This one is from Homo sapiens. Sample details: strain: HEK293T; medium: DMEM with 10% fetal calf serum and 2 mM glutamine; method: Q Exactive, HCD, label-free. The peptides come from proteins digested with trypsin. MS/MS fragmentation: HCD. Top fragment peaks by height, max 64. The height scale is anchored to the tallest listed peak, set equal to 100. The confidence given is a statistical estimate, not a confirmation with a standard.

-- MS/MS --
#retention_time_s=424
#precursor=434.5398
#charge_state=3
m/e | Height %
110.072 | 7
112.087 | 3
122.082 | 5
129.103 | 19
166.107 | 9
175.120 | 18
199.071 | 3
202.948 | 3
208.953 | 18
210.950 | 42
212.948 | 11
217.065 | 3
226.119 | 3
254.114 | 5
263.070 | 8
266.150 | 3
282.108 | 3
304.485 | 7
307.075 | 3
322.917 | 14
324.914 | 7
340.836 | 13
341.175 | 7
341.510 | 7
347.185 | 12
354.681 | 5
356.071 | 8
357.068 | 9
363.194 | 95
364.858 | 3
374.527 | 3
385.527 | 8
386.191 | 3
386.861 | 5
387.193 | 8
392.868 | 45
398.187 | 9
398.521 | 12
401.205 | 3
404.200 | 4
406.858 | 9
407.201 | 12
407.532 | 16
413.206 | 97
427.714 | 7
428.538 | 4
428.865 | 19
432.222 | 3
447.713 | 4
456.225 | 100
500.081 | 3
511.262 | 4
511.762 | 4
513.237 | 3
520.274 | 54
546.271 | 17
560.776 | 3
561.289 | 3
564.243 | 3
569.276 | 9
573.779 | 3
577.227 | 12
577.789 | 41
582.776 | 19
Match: M[+15.9949]DKGEHRQER
Estimated confidence: 99%
Close rivals: -
Modified residues: oxidation on M1
Explained intensity: 59%
Protein: RNA-binding protein EWS (EWSR1, Q01844)
Protein positions: 642-651
Taxon: Homo sapiens
Observed mass: 1300.598 Da
Order taken from the database: H6-R7, Q8-E9
Annotation: y1 (175.120); y3 (432.222); y5++ (363.194); y6++ (427.714); y7++ (456.225); y7+++ (304.485); y8++ (520.274); y8+++ (347.185); y9++ (577.789); y9+++ (385.527); b2 (263.070); b5 (577.227); b9++ (564.243); y5-NH3++ (354.681); y7-NH3++ (447.713); y8-H2O++ (511.262); y8-NH3++ (511.762); y9-NH3++ (569.276); b2-CH4SO (199.071); p-CH4SO+++ (413.206); p-H2O+++ (428.538); p-NH3+++ (428.865); imm(H) (110.072); imm(R-NH3) (112.087)